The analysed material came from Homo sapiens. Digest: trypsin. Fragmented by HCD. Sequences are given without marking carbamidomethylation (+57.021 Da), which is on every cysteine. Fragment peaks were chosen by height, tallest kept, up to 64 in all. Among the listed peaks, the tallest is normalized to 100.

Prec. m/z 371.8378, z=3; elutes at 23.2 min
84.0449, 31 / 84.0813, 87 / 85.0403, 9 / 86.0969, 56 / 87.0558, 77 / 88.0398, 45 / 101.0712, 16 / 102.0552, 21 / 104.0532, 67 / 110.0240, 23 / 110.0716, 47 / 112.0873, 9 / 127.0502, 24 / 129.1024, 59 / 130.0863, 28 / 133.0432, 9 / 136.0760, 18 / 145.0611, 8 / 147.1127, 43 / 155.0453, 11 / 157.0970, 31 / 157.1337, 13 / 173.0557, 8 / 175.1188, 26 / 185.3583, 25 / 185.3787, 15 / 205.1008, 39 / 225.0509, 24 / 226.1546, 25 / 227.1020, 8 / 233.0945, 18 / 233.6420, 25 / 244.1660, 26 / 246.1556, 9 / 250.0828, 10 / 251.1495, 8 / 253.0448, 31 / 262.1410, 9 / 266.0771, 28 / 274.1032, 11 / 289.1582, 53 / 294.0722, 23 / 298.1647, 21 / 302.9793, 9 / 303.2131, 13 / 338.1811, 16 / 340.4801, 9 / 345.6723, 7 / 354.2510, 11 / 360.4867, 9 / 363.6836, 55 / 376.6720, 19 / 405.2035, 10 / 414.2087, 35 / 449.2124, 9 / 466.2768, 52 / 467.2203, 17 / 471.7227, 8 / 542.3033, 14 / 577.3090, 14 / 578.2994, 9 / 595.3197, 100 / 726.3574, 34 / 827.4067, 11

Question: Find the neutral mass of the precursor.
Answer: That works out to 1112.492 Da: (m/z − 1.00728) × 3.

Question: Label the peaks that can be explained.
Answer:
m/z 84.0449: imm(E-H2O)
m/z 84.0813: imm(K-NH3)
m/z 87.0558: a1
m/z 88.0398: imm(D)
m/z 102.0552: imm(E)
m/z 104.0532: imm(M)
m/z 112.0873: imm(R-NH3)
m/z 129.1024: y1-H2O
m/z 130.0863: y1-NH3
m/z 136.0760: imm(Y)
m/z 145.0611: internal GD-CO
m/z 147.1127: y1
m/z 155.0453: b2-NH3
m/z 173.0557: internal GD
m/z 205.1008: internal TM-CO
m/z 233.0945: internal TM
m/z 233.6420: y3²⁺
m/z 274.1032: internal GDT
m/z 289.1582: y4-H2O²⁺
m/z 298.1647: y4²⁺
m/z 303.2131: y2
m/z 363.6836: y5²⁺
m/z 405.2035: y6-H2O²⁺
m/z 414.2087: y6²⁺
m/z 449.2124: internal EYR
m/z 466.2768: y3
m/z 471.7227: y7²⁺
m/z 577.3090: y4-H2O
m/z 595.3197: y4
m/z 726.3574: y5
m/z 827.4067: y6

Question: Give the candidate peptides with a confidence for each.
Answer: NGDTMEYRK
How sure: 0.99

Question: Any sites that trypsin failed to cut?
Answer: Number missed: 1, directly after R8.